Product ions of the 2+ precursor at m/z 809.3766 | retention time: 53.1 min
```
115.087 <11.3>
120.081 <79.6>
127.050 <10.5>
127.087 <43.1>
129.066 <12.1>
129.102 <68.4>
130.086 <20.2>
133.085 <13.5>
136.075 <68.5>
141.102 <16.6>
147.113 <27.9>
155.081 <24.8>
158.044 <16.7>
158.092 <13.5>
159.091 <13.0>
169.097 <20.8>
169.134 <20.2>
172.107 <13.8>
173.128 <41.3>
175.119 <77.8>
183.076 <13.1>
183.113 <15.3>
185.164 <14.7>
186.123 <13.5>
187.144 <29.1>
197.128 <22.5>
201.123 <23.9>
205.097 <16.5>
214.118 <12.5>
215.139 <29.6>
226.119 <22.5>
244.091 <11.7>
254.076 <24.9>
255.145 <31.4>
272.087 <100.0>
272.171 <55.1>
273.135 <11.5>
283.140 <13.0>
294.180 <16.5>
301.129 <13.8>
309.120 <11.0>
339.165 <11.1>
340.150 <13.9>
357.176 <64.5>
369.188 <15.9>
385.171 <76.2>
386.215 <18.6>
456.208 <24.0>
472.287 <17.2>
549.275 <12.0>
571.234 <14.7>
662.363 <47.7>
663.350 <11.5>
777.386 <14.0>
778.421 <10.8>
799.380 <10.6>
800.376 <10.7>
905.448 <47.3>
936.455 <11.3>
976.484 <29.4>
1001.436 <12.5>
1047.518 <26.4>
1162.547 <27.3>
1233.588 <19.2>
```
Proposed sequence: (+27.99)-ENIADAAGADLYNPR, 0.90
Modifications: formylation on the N-terminus
Matched intensity: 52%
Cleavages seen: 13 of 14
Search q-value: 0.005
Observed mass: 1616.739 Da
Interpreted peaks: 129.066 -> internal-AG; 136.075 -> immonium Y; 158.044 -> b1; 158.092 -> y1-NH3; 175.119 -> y1; 244.091 -> a2; 254.076 -> b2-H2O; 255.145 -> y2-NH3; 272.087 -> b2; 272.171 -> y2; 357.176 -> a3; 369.188 -> y3-NH3; 385.171 -> b3; 386.215 -> y3; 456.208 -> b4; 549.275 -> y4; 571.234 -> b5; 662.363 -> y5; 777.386 -> y6; 800.376 -> precursor-H2O++; 905.448 -> y8; 976.484 -> y9; 1047.518 -> y10; 1162.547 -> y11; 1233.588 -> y12

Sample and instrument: Proteolysis: trypsin. Peptides were fragmented with HCD.